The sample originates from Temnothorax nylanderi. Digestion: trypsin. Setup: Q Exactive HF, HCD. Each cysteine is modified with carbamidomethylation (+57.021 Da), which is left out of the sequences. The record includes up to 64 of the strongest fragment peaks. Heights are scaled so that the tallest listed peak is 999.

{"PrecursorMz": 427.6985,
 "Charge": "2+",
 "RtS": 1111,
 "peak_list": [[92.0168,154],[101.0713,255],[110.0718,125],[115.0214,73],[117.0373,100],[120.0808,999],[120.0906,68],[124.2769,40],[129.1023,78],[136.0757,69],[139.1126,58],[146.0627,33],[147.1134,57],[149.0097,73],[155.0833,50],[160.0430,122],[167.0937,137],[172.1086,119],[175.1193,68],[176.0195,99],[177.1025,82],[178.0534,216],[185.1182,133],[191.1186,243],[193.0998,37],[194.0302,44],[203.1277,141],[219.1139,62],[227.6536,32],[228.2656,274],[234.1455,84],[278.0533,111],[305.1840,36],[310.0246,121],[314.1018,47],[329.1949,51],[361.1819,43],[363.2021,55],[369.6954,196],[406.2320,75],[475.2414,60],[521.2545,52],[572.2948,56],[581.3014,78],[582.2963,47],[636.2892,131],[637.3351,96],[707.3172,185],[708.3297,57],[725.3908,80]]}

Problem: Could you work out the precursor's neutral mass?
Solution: 853.382 Da, calculated as (m/z − 1.00728) × 2.

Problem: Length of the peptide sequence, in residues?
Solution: It has 8 residues.

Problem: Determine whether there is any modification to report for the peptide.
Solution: The answer is no.

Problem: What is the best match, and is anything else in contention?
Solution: FADDTASK
Probability: 0.99

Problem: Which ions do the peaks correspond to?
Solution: F immonium = 120.0808; y1-H2O = 129.1023; y1 = 147.1134; a2 = 191.1186; b2 = 219.1139; y2 = 234.1455; y3 = 305.1840; y4 = 406.2320; y5 = 521.2545; y6 = 636.2892; y7 = 707.3172

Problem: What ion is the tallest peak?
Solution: m/z 120.0808 is due to F immonium, that is, the immonium ion of phenylalanine.

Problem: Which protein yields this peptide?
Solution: Phenoloxidase 1 (LOC112466627, A0A6J1R7G1, Temnothorax curvispinosus), residues 52 to 59 (other genes whose proteins hold it: 1).

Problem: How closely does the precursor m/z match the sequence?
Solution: The theoretical value, m/z 427.6982, yields a relative error of +0.8 ppm.

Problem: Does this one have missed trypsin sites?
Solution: Missed cleavages: none.